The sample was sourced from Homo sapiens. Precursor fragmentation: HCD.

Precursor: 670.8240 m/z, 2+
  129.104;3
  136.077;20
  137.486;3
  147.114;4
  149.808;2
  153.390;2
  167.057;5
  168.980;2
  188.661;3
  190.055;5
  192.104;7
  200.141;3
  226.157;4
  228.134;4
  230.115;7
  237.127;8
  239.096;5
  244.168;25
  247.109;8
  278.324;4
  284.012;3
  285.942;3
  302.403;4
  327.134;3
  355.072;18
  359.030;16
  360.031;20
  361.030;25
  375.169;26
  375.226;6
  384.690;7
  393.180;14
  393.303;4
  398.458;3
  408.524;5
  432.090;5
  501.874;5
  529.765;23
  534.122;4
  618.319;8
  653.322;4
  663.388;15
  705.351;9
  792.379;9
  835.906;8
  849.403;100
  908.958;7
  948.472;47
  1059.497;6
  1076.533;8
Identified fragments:
147.114  y(1)
375.226  y(3)
618.319  y(6)
705.351  y(7)
792.379  y(8)
849.403  y(9)
948.472  y(10)
1076.533  y(11)
393.180  b(3)
129.104  y(1)-18
1059.497  y(11)-17
529.765  y(11)-18(2+)
247.109  b(2)-18
375.169  b(3)-18
237.127  a(2)
200.141  int(QV-28)
228.134  int(QV)
230.115  int(TQ)
136.077  imm(Y)
Best candidate: YTQVGSSGADVEK - 99%
Elemental formula: C56H89N15O23 | Precursor mass error: +5.9 ppm | Source protein: Spermine oxidase (SMOX, Q9NWM0) | Location: 484-496 | Protein's organism: Homo sapiens | Measured neutral mass: 1339.633 Da